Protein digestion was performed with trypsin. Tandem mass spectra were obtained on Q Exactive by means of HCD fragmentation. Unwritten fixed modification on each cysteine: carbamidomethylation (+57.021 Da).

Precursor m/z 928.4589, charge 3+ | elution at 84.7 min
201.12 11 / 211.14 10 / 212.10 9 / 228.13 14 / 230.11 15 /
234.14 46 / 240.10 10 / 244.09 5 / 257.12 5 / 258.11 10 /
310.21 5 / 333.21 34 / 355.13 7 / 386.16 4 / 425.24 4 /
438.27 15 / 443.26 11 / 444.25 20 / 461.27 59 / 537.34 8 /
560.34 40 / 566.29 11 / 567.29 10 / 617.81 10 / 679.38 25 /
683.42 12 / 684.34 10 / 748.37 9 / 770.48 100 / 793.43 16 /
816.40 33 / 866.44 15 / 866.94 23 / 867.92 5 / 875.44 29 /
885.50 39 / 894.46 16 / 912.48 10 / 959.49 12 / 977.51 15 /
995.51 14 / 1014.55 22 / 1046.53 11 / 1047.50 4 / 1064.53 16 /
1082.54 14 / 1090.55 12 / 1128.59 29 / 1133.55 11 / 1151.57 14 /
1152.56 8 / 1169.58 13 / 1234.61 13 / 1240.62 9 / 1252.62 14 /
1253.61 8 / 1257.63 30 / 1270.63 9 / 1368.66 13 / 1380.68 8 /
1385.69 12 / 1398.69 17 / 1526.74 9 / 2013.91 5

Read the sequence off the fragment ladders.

The neutral mass calculated from the precursor m/z 928.4589 and charge 3+ is 2782.355 Da.

From the C-terminus, the y series, with water plus one proton (19.018) as its origin:
y2 234.14: +215.12 = a gap (could be K + S, in either order)
y3 333.21: +99.07 = V
y4 461.27: +128.06 = Q
y5 560.34: +99.07 = V
y7 770.48: +210.14 = a gap (could be L/I + P, in either order)
y8 885.50: +115.02 = D
y9 1014.55: +129.05 = E
y10 1128.59: +114.04 = N
y11 1257.63: +129.04 = E
y12 1385.69: +128.06 = Q
MH+ exceeds the last y ion by 1397.67, corresponding to a gap, not read here

b series, N-terminal residue first, counted from a proton (1.007):
b2 201.12: +200.11 = a gap (could be L/I + S, or T + V, in either order)
b ion 566.29: +365.17 = a gap, not read here
b ion 679.38: +113.09 = L/I
b ion 793.43: +114.05 = N
b ion 894.46: +101.03 = T
b ion 995.51: +101.05 = T
b ion 1082.54: +87.03 = S
b ion 1169.58: +87.04 = S
b ion 1270.63: +101.05 = T
b ion 1398.69: +128.06 = Q
b ion 1526.74: +128.05 = Q
b ion 2013.91: +487.17 = a gap, not read here

What the steps support is <gap 200.11><gap 365.17>LNTTSSTQQENED<gap 210.14>VQV<gap 215.12>; they leave the rest open. L is written for L/I.

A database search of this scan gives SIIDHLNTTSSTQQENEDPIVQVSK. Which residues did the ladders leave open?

Gap 200.11 -> SI (200.116)
Gap 365.17 -> IDH (365.170)
Gap 210.14 -> PI (210.137)
Gap 215.12 -> SK (215.127)
The peptide's calculated mass is 2782.362 Da.

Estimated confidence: 0.99
What each peak is:
201.12	b2
211.14	internal PI
212.10	internal TQ-H2O
228.13	internal LN
230.11	internal TQ
234.14	y2
240.10	internal QE-H2O
244.09	internal EN
257.12	internal QQ
258.11	internal QE
310.21	internal PIV
333.21	y3
386.16	internal QQE
438.27	internal PIVQ
443.26	y4-H2O
444.25	y4-NH3
461.27	y4
537.34	internal PIVQV
560.34	y5
566.29	b5
679.38	b6
684.34	y12-H2O²⁺
748.37	y13-H2O²⁺
770.48	y7
793.43	b7
885.50	y8
894.46	b8
977.51	b9-H2O
995.51	b9
1014.55	y9
1064.53	b10-H2O
1082.54	b10
1128.59	y10
1151.57	b11-H2O
1152.56	b11-NH3
1169.58	b11
1240.62	y11-NH3
1252.62	b12-H2O
1253.61	b12-NH3
1257.63	y11
1270.63	b12
1368.66	y12-NH3
1380.68	b13-H2O
1385.69	y12
1398.69	b13
1526.74	b14
2013.91	b18